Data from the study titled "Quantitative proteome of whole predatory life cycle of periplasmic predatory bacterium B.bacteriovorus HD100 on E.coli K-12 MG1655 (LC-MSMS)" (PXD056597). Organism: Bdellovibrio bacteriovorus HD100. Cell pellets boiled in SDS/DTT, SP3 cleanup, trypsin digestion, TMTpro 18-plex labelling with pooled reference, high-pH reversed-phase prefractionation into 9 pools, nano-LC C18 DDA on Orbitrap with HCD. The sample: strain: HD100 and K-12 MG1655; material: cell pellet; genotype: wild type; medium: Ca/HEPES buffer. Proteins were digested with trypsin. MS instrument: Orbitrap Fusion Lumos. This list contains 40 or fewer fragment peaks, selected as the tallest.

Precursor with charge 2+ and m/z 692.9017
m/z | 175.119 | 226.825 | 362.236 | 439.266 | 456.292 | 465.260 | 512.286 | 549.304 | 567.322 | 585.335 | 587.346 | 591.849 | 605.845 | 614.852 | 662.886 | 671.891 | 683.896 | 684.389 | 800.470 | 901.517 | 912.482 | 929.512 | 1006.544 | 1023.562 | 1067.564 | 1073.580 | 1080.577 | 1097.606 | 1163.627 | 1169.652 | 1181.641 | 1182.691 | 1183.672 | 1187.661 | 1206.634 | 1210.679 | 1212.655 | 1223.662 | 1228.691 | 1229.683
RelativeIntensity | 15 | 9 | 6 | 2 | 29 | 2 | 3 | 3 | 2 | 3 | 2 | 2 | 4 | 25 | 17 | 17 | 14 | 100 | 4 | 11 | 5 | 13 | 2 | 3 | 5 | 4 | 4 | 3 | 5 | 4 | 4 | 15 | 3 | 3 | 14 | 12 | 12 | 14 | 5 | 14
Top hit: [TMTpro]-GPGAGREPAIR
Assignment confidence: very strong, 99%
Mods: a TMTpro tag on the N-terminus; Chemical formula: C53[13C]7H102N18[15N]2O17; Precursor mass error: -1.4 ppm; Bonds covered: 6 of 10; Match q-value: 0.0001; Protein's organism: Bdellovibrio bacteriovorus; Residues the ladder does not order: P2-A4, G5-R6, P8-A9
Ions assigned: 175.119: y1; 362.236: b1; 439.266: y4-NH3; 456.292: y4; 465.260: b7^2+; 512.286: y10^2+; 549.304: b9^2+; 567.322: y5-H2O; 585.335: y5; 587.346: b4; 605.845: b10^2+; 683.896: p-H2O^2+; 684.389: p-NH3^2+; 800.470: b6; 901.517: a7; 912.482: b7-NH3; 929.512: b7; 1006.544: y10-NH3; 1023.562: y10; 1080.577: b9-NH3; 1097.606: b9; 1182.691: a10; 1210.679: b10